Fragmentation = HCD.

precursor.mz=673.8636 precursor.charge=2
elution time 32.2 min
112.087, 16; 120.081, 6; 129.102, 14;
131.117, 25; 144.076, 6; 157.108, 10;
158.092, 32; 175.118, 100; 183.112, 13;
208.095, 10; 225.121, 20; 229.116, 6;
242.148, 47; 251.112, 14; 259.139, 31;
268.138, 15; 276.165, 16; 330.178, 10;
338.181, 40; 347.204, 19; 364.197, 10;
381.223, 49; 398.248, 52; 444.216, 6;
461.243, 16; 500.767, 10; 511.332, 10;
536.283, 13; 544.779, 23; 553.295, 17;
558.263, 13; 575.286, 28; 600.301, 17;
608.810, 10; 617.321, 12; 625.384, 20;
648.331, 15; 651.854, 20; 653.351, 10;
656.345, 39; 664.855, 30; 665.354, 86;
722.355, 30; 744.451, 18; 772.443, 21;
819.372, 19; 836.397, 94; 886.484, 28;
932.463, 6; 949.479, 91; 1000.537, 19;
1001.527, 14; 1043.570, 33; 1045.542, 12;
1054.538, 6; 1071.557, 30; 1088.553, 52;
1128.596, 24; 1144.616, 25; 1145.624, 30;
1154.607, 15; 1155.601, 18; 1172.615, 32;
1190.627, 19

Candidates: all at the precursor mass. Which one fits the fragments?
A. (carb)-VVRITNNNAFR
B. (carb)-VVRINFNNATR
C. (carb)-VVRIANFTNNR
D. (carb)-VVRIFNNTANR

B, sequence (carb)-VVRINFNNATR.

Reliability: confident, 99%
Annotated peaks: y(1) = 175.118; y(2) = 276.165; y(3) = 347.204; y(4) = 461.243; y(5) = 575.286; y(6) = 722.355; y(7) = 836.397; y(8) = 949.479; y(9)++ = 553.295; b(2) = 242.148; b(3) = 398.248; b(4) = 511.332; b(6) = 772.443; b(7) = 886.484; b(8)++ = 500.767; b(9) = 1071.557; b(9)++ = 536.283; b(10) = 1172.615; y(1)-H2O = 157.108; y(1)-NH3 = 158.092; y(2)-NH3 = 259.139; y(3)-NH3 = 330.178; y(4)-NH3 = 444.216; y(5)-NH3 = 558.263; y(7)-NH3 = 819.372; y(9)-NH3 = 1088.553; y(9)-NH3++ = 544.779; b(3)-NH3 = 381.223; b(9)-NH3 = 1054.538; b(10)-H2O = 1154.607; a(6) = 744.451; a(9) = 1043.570; a(10) = 1144.616; prec-H2O++ = 664.855; prec-NH3++ = 665.354; immonium R-NH3 = 112.087; immonium F = 120.081; a(10) isotope = 1145.624; b(10)-H2O isotope = 1155.601